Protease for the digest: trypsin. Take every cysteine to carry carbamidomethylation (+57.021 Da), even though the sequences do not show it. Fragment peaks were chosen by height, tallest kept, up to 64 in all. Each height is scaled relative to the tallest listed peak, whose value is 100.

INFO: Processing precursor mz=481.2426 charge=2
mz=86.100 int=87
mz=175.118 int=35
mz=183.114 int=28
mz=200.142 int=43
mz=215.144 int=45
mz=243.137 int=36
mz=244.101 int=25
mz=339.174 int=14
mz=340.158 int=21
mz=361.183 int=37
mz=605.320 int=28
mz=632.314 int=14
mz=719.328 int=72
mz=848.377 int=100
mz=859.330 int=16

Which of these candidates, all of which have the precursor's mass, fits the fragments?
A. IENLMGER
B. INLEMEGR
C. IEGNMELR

IENLMGER (A). Matching the b and y ions to the spectrum gives 5 for A, 3 for B and 3 for C.

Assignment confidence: very high
Fragment annotation:
848.38  y7
361.18  y3
243.14  b2
175.12  y1
605.32  y5